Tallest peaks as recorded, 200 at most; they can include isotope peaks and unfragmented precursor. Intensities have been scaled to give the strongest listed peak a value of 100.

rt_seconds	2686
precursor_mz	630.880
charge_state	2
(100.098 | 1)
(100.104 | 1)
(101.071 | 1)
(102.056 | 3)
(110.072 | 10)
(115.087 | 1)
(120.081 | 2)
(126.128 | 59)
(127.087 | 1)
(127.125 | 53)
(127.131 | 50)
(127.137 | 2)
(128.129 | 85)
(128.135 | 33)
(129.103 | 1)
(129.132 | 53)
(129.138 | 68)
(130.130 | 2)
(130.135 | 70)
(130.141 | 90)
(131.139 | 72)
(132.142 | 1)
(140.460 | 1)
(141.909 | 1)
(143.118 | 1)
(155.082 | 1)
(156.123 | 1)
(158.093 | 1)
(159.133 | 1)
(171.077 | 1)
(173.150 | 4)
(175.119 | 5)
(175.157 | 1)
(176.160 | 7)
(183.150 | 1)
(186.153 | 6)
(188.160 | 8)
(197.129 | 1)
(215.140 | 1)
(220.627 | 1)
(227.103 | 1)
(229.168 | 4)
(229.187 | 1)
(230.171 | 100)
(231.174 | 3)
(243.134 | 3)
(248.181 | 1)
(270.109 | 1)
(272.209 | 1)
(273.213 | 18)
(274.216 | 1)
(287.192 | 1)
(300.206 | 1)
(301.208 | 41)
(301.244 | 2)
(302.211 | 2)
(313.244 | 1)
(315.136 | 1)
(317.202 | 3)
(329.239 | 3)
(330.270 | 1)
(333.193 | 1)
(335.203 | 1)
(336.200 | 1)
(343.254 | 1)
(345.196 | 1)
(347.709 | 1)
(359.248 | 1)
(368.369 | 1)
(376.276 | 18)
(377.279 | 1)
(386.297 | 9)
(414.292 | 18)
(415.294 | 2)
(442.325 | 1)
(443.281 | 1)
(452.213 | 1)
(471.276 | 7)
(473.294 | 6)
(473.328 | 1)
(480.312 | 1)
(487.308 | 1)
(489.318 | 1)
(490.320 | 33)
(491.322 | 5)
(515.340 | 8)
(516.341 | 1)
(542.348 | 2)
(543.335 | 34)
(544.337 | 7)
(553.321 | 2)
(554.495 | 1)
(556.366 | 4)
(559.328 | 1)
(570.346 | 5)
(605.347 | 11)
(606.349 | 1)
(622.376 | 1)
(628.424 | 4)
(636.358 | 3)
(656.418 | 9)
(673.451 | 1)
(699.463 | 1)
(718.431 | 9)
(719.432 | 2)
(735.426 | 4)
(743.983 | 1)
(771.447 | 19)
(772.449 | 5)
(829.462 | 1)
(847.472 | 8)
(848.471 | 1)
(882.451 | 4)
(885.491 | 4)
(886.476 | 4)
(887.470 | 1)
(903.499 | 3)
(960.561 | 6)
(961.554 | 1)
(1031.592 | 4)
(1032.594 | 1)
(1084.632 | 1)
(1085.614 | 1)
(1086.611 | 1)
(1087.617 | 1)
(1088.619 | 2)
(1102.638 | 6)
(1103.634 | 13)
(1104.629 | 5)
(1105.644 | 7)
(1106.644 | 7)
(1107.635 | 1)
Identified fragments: y(1) +K(tmt) = 376.276; y(2) +N = 490.320; y(3) +D = 605.347; y(4) +I = 718.431; y(5) +E = 847.472; y(6) +I = 960.561; b(1) +(tmt)-A = 301.208; b(2) +I = 414.292; b(3) +E = 543.335; b(4) +I = 656.418; b(5) +D = 771.447; b(6) +N = 885.491; y(1)-NH3 = 359.248; y(2)-NH3 = 473.294; y(5)-H2O = 829.462; a(1) = 273.213; a(2) = 386.297; a(3) = 515.340; a(4) = 628.424; p-NH3++ = 622.376; int. IE-CO = 215.140; int. IE = 243.134; immonium E = 102.056; tag ion = 230.171; reporter = 126.128; reporter = 127.125; reporter = 127.131; reporter = 127.137; reporter = 128.129; reporter = 128.135; reporter = 129.132; reporter = 129.138; reporter = 130.130; reporter = 130.135; reporter = 130.141; reporter = 131.139; reporter isotope = 132.142; tag ion isotope = 231.174; a(1) isotope = 274.216; b(1) isotope = 302.211; y(1) isotope = 377.279; b(2) isotope = 415.294; y(2) isotope = 491.322; a(3) isotope = 516.341; b(3) isotope = 544.337; y(3) isotope = 606.349; y(4) isotope = 719.432; b(5) isotope = 772.449; y(5) isotope = 848.471
Ranked matches:
#1 (tmt)-AIEIDNK(tmt) | very likely
Modifications: a TMT 6/10/11-plex tag on the N-terminus and a TMT 6/10/11-plex tag on K7 | Molecular formula: C50[13C]8H99N11[15N]2O17 | Explained intensity: 85% | Bonds covered: 6 of 6 | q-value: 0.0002 | Observed mass: 1259.745 Da

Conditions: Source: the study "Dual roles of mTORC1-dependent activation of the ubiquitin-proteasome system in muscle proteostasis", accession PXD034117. The sample was taken from Mus musculus. The sample: material: skeletal muscle. Protease for the digest: trypsin. Instrument = Q Exactive HF.